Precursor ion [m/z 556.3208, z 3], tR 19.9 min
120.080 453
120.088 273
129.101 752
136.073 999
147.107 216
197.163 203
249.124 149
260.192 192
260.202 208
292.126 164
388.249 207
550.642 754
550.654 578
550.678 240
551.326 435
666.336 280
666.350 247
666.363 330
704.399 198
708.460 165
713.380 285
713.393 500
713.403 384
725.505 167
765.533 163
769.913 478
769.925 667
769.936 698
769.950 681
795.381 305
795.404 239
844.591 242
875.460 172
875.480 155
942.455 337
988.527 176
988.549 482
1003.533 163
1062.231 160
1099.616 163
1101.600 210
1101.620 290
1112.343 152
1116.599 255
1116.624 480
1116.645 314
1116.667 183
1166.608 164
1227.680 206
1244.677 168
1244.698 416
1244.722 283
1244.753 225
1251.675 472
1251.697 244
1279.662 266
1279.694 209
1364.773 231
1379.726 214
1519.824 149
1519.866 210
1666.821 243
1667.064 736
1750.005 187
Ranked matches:
1) KLLRTLFEDAGYLK [secure]
Elemental formula: C78H127N19O21 | Share of listed intensity explained: 37% | Cleavages seen: 8 of 13 | From protein: N-acetylglucosamine-1-phosphotransferase subunit gamma (GNPTG, Q9UJJ9) | Residues: 207-220 | Taxon: Homo sapiens | Measured neutral mass: 1665.941 Da | Residues the ladder does not order: L3-L6, A10-G11, L13-K14
Annotation:
| m/z | ion |
|---|---|
| 260.192 | y2 |
| 551.326 | y5 |
| 666.350 | y6 |
| 795.381 | y7 |
| 942.455 | y8 |
| 713.393 | y12++ |
| 769.936 | y13++ |
| 725.505 | b6 |
| 1116.645 | b9 |
| 1244.698 | b11 |
| 704.399 | b12++ |
| 129.101 | y1-H2O |
| 708.460 | b6-NH3 |
| 1099.616 | b9-NH3 |
| 1227.680 | b11-NH3 |
| 550.642 | precursor-NH3+++ |
| 292.126 | int(AGY) |
| 120.080 | imm F |
| 136.073 | imm Y |

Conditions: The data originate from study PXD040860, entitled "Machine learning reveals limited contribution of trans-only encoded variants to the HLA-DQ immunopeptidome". This sample is of Homo sapiens origin. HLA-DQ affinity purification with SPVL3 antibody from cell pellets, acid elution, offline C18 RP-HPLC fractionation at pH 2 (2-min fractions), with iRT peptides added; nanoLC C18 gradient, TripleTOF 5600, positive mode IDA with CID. Sample conditions: run type: fraction series; strain: IHW09004; material: HLA-homozygous B lymphoblastoid cells; medium: RPMI with 15% fetal bovine serum and sodium pyruvate; extract: HLA-DQ-bound peptides (SPVL3 antibody affinity eluate); fraction: RP-HPLC fraction 24. Digestion: none; peptides measured without protease treatment. Instrument for these spectra: TripleTOF 5600.